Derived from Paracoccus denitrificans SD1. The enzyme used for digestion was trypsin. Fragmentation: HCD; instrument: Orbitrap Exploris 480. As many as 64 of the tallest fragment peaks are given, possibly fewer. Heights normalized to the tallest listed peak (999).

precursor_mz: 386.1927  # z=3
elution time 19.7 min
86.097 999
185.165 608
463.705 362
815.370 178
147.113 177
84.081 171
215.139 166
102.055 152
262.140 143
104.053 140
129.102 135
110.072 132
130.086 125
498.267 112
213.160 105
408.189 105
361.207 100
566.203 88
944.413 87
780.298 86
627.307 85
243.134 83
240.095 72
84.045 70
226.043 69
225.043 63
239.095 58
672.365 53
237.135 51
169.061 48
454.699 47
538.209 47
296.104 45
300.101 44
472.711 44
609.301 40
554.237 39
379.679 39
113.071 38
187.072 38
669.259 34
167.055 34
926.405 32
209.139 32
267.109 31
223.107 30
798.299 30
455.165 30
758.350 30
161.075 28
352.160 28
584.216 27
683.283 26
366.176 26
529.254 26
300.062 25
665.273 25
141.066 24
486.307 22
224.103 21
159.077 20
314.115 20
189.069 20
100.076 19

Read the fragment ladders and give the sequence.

For precursor m/z 386.1927 and charge 3+: neutral mass 1155.556 Da.

The y series is read from the C-terminus and starts from water plus a proton (19.018):
y1 147.113: +128.095 = K
y2 262.140: +115.027 = D
y3 361.207: +99.067 = V
y4 498.267: +137.060 = H
y5 627.307: +129.040 = E
y6 758.350: +131.043 = M
y7 815.370: +57.020 = G
y8 944.413: +129.043 = E
Last y ion to whole peptide (MH+): 212.15 = possibly L/I + V (order not shown)

Combined: (212.15 Da)EGMEHVDK. These steps give only the mass of each gap.

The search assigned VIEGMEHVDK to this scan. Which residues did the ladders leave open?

212.15 Da is VI, whose residues add up to 212.152.
Its calculated mass is 1155.559 Da, and the precursor gives 1155.556.

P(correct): 99%
Fragment matches: y1 +K (147.113); y2 +D (262.140); y3 +V (361.207); y4 +H (498.267); y5 +E (627.307); y6 +M (758.350); y6 2+ (379.679); y7 +G (815.370); y7 2+ (408.189); y8 +E (944.413); y8 2+ (472.711); y9 2+ +I (529.254); b2 +VI (213.160); y1-H2O (129.102); y1-NH3 (130.086); y5-H2O (609.301); y8-H2O (926.405); y8-H2O 2+ (463.705); a2 (185.165); internal-EG-CO (159.077); internal-GM-CO (161.075); internal-EG-H2O (169.061); internal-EG (187.072); internal-GM (189.069); internal-HV-CO (209.139); internal-IE-CO (215.139); internal-HV (237.135); internal-IE (243.134); internal-EH (267.109); internal-HVD (352.160); internal-EHV (366.176); immonium E-H2O (84.045); immonium K-NH3 (84.081); immonium L/I (86.097); immonium E (102.055); immonium M (104.053); immonium H (110.072)